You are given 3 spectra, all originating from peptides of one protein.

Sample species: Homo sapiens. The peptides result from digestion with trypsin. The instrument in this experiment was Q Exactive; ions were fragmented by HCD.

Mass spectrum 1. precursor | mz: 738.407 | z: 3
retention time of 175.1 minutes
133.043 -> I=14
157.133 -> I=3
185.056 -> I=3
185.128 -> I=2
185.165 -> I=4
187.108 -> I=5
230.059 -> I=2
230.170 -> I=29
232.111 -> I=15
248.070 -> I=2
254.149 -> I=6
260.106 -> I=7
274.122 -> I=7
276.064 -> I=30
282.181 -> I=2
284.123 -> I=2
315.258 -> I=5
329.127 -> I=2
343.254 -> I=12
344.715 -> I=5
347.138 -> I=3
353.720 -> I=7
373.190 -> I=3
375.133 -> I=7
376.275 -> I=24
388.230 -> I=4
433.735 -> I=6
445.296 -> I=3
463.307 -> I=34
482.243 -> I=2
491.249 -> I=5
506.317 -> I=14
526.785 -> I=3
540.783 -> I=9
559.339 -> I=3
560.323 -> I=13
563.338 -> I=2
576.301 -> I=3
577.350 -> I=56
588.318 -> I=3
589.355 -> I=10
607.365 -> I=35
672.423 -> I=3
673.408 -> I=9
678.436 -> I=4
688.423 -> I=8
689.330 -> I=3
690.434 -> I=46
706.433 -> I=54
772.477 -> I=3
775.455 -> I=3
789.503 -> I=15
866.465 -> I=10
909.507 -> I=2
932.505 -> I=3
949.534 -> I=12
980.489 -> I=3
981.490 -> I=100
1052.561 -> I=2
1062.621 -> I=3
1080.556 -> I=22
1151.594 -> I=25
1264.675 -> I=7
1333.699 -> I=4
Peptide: (tmt)-LYTVC(cam)DVALC(cam)VINSK(tmt)
Match confidence: confident, 99%
Labelled peaks: 133.043 = imm(C(cam)) | 157.133 = int. AL-CO | 185.128 = int. AL | 230.170 = intact tag | 232.111 = int. VC(cam)-CO | 248.070 = int. C(cam)D-CO | 260.106 = int. VC(cam) | 274.122 = int. LC(cam) | 276.064 = int. C(cam)D | 315.258 = a1 | 343.254 = b1 | 373.190 = int. LC(cam)V | 375.133 = int. VC(cam)D | 376.275 = y1 | 445.296 = y2-H2O | 463.307 = y2 | 506.317 = b2 | 559.339 = y3-H2O | 560.323 = y3-NH3 | 577.350 = y3 | 589.355 = b3-H2O | 607.365 = b3 | 672.423 = y4-H2O | 673.408 = y4-NH3 | 678.436 = a4 | 688.423 = b4-H2O | 690.434 = y4 | 706.433 = b4 | 772.477 = y5-NH3 | 789.503 = y5 | 866.465 = b5 | 932.505 = y6-NH3 | 949.534 = y6 | 981.490 = b6 | 1052.561 = a7 | 1062.621 = y7 | 1080.556 = b7 | 1151.594 = b8 | 1264.675 = b9

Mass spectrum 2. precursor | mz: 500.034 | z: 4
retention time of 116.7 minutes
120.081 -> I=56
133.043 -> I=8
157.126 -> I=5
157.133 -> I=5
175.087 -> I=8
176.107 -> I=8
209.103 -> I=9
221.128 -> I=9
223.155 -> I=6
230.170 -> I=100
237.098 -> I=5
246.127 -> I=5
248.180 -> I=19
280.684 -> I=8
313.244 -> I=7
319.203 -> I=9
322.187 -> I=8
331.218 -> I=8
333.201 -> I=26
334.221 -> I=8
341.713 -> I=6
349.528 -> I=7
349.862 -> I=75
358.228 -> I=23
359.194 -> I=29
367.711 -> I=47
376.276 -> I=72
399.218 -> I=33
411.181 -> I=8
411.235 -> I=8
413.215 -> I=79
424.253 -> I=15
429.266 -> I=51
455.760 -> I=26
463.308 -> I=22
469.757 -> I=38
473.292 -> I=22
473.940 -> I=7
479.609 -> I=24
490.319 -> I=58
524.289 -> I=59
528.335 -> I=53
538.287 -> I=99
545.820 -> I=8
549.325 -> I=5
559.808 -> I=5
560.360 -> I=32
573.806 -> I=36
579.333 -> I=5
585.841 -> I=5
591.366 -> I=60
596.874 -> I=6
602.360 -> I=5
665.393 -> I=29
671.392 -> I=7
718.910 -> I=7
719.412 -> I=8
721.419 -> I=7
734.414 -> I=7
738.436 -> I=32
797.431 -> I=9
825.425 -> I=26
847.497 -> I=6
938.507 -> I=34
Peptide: (tmt)-QAVHC(cam)IHAIFTNK(tmt)
Match confidence: confident, 99%
Labelled peaks: 120.081 = imm(F) | 133.043 = imm(C(cam)) | 209.103 = int. HA | 230.170 = intact tag | 322.187 = int. IHA | 333.201 = b4(2+) | 358.228 = b1 | 359.194 = b7(3+) | 376.276 = y1 | 411.181 = int. HC(cam)I | 413.215 = b5(2+) | 429.266 = b2 | 469.757 = b6(2+) | 473.292 = y2-NH3 | 490.319 = y2 | 528.335 = b3 | 538.287 = b7(2+) | 573.806 = b8(2+) | 591.366 = y3 | 665.393 = b4 | 738.436 = y4 | 797.431 = a5 | 825.425 = b5 | 938.507 = b6

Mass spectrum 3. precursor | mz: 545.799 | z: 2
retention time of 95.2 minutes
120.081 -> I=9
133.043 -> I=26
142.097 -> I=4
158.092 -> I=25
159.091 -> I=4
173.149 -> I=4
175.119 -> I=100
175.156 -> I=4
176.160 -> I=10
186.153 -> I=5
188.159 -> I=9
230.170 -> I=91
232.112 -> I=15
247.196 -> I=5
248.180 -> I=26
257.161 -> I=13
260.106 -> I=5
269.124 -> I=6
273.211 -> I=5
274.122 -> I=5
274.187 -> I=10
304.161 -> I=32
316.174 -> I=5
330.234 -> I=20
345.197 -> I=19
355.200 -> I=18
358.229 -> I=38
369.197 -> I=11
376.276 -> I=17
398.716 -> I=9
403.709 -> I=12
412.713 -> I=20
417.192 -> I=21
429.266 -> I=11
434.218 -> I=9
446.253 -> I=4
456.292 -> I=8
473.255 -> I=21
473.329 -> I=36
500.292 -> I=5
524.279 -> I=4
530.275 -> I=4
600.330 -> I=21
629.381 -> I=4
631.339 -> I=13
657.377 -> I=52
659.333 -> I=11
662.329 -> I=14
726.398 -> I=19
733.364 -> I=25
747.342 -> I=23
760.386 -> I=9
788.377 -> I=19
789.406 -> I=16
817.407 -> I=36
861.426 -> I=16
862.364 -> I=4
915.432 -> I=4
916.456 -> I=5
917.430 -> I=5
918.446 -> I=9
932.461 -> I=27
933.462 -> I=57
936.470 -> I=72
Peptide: (tmt)-QADIC(cam)VR
Match confidence: fairly confident, 95%
Labelled peaks: 133.043 = imm(C(cam)) | 158.092 = y1-NH3 | 175.119 = y1 | 230.170 = intact tag | 257.161 = y2-NH3 | 274.187 = y2 | 330.234 = a1 | 358.229 = b1 | 417.192 = y3-NH3 | 429.266 = b2 | 434.218 = y3 | 530.275 = y4-NH3 | 629.381 = a4 | 657.377 = b4 | 662.329 = y5 | 733.364 = y6 | 817.407 = b5

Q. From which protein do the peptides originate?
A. Sister chromatid cohesion protein PDS5 homolog A (PDS5A, Q29RF7).

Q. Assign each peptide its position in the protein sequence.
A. QADICVR (585-591), QAVHCIHAIFTNK (738-750), LYTVCDVALCVINSK (1075-1089).

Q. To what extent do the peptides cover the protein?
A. 35/1337 residues (3%).